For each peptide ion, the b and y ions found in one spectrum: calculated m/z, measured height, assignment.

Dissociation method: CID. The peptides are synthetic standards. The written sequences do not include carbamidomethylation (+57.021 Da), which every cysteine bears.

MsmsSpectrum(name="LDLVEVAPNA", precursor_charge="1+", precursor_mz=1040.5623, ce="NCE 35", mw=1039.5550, peakList=[(740.419, 100, "b7"), (669.382, 14, "b6"), (372.188, 6, "y4"), (951.515, 5, "b9"), (441.271, 4, "b4"), (570.313, 3, "b5"), (600.299, 3, "y6"), (301.151, 2, "y3"), (342.202, 2, "b3"), (471.256, 2, "y5"), (837.472, 2, "b8")])

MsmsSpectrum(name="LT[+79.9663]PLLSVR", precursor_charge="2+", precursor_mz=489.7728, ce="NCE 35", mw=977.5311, peakList=[(684.440, 100, "y6"), (295.105, 42, "b2"), (342.724, 38, "y6^2"), (361.219, 16, "y3"), (474.303, 11, "y4"), (433.231, 5, "y7^2"), (294.197, 3, "y5^2"), (618.326, 3, "b5"), (175.119, 2, "y1"), (274.187, 2, "y2"), (505.242, 2, "b4"), (587.388, 2, "y5"), (392.158, 1, "b3"), (804.427, 1, "b7"), (865.454, 1, "y7")])

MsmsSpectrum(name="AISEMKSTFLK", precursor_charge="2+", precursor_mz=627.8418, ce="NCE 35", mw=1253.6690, peakList=[(535.781, 100, "y9^2"), (1070.555, 45, "y9"), (595.345, 29, "y5"), (854.480, 25, "y7"), (723.440, 18, "y6"), (1108.571, 14, "b10"), (592.323, 10, "y10^2"), (995.487, 10, "b9"), (983.523, 9, "y8"), (427.744, 7, "y7^2"), (401.203, 6, "b4"), (508.313, 6, "y4"), (532.244, 5, "b5"), (260.197, 4, "y2"), (407.265, 4, "y3"), (747.371, 4, "b7"), (272.160, 3, "b3"), (848.418, 3, "b8"), (185.128, 2, "b2"), (492.265, 2, "y8^2"), (554.789, 2, "b10^2"), (660.339, 2, "b6"), (498.247, 1, "b9^2")])

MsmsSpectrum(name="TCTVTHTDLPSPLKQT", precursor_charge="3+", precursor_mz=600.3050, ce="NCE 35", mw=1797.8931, peakList=[(769.415, 100, "y14^2"), (770.441, 86, "y7"), (385.724, 63, "y7^2"), (1029.467, 56, "b9"), (515.237, 43, "b9^2"), (840.425, 39, "b15^2"), (586.356, 37, "y5"), (563.763, 35, "b10^2"), (776.395, 22, "b14^2"), (458.695, 19, "b8^2"), (673.388, 15, "y6"), (916.383, 15, "b8"), (262.086, 13, "b2"), (669.357, 10, "y12^2"), (712.348, 10, "b13^2"), (718.891, 10, "y13^2"), (442.266, 9, "y8^2"), (293.682, 8, "y5^2"), (376.219, 6, "y3"), (550.303, 6, "y10^2"), (607.280, 5, "b11^2"), (801.356, 5, "b7"), (849.430, 5, "y15^2"), (1213.552, 5, "b11"), (655.806, 4, "b12^2"), (883.525, 4, "y8"), (248.124, 3, "y2"), (363.133, 3, "b3"), (462.202, 3, "b4"), (700.308, 3, "b6"), (350.658, 1, "b6^2"), (401.182, 1, "b7^2"), (489.303, 1, "y4")])

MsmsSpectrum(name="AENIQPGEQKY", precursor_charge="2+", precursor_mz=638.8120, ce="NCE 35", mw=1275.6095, peakList=[(721.352, 100, "y6"), (538.772, 32, "y9^2"), (556.273, 32, "b5"), (428.214, 22, "b4"), (849.410, 16, "y7"), (315.130, 12, "b3"), (438.235, 5, "y3"), (839.389, 5, "b8"), (967.448, 5, "b9"), (310.176, 4, "y2"), (962.494, 4, "y8"), (1076.537, 4, "y9"), (201.087, 2, "b2"), (624.299, 2, "y5"), (567.277, 1, "y4")])

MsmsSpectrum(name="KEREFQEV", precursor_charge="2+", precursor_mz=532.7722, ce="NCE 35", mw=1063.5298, peakList=[(474.233, 100, "b7^2"), (818.416, 33, "b6"), (409.711, 26, "b6^2"), (936.442, 25, "y7"), (690.357, 23, "b5"), (807.400, 19, "y6"), (414.246, 12, "b3"), (468.725, 10, "y7^2"), (522.256, 8, "y4"), (543.289, 7, "b4"), (947.458, 7, "b7"), (258.145, 5, "b2"), (345.682, 5, "b5^2"), (404.203, 5, "y6^2"), (651.298, 4, "y5"), (247.129, 3, "y2"), (375.187, 2, "y3")])